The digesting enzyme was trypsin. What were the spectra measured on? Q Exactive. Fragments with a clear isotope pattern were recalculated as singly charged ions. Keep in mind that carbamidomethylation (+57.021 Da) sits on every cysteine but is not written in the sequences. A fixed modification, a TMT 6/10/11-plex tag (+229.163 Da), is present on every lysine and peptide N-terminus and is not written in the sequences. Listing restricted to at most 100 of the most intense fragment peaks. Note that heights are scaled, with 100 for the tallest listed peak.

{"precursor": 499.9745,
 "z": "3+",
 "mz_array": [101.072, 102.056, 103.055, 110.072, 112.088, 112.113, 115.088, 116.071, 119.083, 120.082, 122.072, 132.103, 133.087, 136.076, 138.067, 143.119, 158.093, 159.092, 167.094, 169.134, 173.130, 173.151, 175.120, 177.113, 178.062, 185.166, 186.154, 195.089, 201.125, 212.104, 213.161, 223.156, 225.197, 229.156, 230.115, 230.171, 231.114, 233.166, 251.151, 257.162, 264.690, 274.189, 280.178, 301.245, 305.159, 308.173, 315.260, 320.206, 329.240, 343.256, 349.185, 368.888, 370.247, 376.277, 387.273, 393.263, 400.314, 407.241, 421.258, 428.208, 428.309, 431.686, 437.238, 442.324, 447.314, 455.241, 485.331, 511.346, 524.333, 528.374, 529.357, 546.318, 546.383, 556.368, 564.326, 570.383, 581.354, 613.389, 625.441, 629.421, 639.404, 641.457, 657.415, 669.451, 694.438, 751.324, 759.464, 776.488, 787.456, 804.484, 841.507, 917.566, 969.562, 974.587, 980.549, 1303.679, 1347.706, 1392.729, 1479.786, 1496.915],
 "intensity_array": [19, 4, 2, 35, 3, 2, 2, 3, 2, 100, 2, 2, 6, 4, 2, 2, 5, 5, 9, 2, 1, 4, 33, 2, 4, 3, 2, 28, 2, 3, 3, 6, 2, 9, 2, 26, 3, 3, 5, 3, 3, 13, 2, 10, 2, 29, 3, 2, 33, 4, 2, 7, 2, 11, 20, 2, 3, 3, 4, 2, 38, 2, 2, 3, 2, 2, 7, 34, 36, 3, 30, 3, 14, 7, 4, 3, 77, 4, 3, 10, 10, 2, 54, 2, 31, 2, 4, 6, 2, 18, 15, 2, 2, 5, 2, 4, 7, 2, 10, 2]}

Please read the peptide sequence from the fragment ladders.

Precursor m/z 499.9745, charge 3+, neutral mass 1496.902 Da.

The y ions, taken from the C-terminus, build up from water plus a proton (19.018):
y1 175.120: +156.102 = R
y2 274.189: +99.069 = V
y3 387.273: +113.084 = L/I
y4 524.333: +137.060 = H
y5 581.354: +57.021 = G
y6 694.438: +113.084 = L/I
y7 841.507: +147.069 = F
y8 969.562: +128.055 = Q
The whole peptide (MH+) lies 528.35 above the last y ion, matching a gap of unknown composition

We read the b series from the N-terminus, starting from a proton (1.007):
b1 329.240: +328.233 = V with the terminal +229.16
b2 428.309: +99.069 = V
b3 529.357: +101.048 = T
b4 657.415: +128.058 = Q
b5 804.484: +147.069 = F
b6 917.566: +113.082 = L/I
b7 974.587: +57.021 = G

So the match is VVTQFLGHIVR, and its mass works out to 1496.903 Da. Caveat: nothing in these steps tells L from I.

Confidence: near certain, 99%
Annotation: y1 +R = 175.120, y2 +V = 274.189, y3 +I = 387.273, y4 +H = 524.333, y5 +G = 581.354, y6 +L = 694.438, y7 +F = 841.507, y7++ = 421.258, y8 +Q = 969.562, b1 +V = 329.240, b2 +V = 428.309, b3 +T = 529.357, b4 +Q = 657.415, b5 +F = 804.484, b6 +L = 917.566, b7 +G = 974.587, y1-NH3 = 158.093, y2-NH3 = 257.162, y3-NH3 = 370.247, y5-NH3 = 564.326, b3-H2O = 511.346, b4-H2O = 639.404, b5-NH3 = 787.456, a1 = 301.245, a2 = 400.314, a4 = 629.421, a5 = 776.488, int. GH-CO = 167.094, int. VT-CO = 173.130, int. IV-CO = 185.166, int. GH = 195.089, int. VT = 201.125, int. TQ-H2O = 212.104, int. IV = 213.161, int. HI-CO = 223.156, int. TQ = 230.115, int. HI = 251.151, int. LGH = 308.173, int. GHIV = 407.241, int. FLGH = 455.241, Imm-Q = 101.072, Imm-H = 110.072, Imm-R-NH3 = 112.088, Imm-F = 120.082, tag ion = 230.171